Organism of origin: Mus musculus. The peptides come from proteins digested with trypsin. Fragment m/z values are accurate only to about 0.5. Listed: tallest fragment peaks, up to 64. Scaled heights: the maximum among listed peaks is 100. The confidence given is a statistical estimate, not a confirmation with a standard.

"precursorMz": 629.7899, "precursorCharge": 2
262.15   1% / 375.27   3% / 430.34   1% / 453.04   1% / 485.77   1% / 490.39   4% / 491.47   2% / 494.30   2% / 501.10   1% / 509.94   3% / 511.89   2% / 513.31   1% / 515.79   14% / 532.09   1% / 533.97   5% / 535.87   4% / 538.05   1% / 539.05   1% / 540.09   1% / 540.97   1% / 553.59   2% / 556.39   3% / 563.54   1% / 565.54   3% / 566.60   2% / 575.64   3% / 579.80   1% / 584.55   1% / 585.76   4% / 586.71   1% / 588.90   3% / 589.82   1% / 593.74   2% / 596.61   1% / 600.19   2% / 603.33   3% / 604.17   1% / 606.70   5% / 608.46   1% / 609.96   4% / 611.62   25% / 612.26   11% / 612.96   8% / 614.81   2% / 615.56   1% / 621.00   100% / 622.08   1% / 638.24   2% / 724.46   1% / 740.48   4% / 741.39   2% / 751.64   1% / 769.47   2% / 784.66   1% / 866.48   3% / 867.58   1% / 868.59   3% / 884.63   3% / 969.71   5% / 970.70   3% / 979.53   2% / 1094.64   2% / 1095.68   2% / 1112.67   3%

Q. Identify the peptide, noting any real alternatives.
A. EC[+57.0215]TGAHIDIDK - firm

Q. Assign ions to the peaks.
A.
375.27 → y3
490.39 → y4
565.54 → y10++
603.33 → y5
604.17 → y5 isotope
621.00 → precursor-H2O++
740.48 → y6
741.39 → y6 isotope
769.47 → b7
866.48 → b8-H2O
867.58 → b8-H2O isotope
868.59 → y8
884.63 → b8
969.71 → y9
970.70 → y9 isotope
979.53 → b9-H2O
1094.64 → b10-H2O
1095.68 → b10-H2O isotope

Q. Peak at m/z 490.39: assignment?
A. m/z 490.39 represents y4, namely the last 4 residues (DIDK), charge 1+.

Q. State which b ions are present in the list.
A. b7 and b8.

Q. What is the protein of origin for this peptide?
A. Ankyrin repeat domain-containing protein 17 (Ankrd17, Q99NH0), residues 1749 to 1759.